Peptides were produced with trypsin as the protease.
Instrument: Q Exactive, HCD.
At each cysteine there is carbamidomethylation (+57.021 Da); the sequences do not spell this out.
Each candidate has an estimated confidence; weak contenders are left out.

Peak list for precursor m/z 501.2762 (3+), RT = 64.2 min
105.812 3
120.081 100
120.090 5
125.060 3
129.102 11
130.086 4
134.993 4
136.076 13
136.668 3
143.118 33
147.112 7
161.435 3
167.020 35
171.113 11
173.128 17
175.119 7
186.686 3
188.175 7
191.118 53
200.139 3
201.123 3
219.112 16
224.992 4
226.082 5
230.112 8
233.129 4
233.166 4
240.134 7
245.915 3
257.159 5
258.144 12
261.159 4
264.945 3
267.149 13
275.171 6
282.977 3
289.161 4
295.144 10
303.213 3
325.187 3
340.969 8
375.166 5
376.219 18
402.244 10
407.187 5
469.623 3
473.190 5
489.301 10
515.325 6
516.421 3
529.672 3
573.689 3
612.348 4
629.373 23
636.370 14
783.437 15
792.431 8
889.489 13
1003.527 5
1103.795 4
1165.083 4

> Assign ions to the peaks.
143.118 a2 | 629.373 y5 | 136.076 imm Y | 889.489 y7 | 258.144 b3 | 171.113 b2 | 402.244 y3 | 792.431 y6 | 175.119 y1 | 240.134 b3-H2O | 515.325 y4 | 1003.527 y8 | 375.166 NPY internal | 289.161 y2 | 612.348 y5-NH3

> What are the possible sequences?
AVSIQNPYNLLNR 0.99

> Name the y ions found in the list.
y1, y2, y3, y4, y5, y6, y7 and y8.

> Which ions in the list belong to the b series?
b2 and b3.

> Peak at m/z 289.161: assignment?
Ion: y2. m/z: 289.161. Corresponds to the last 2 residues (NR), charge 1+.

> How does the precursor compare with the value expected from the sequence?
m/z (calc) = 501.2756; error = +1.3 ppm.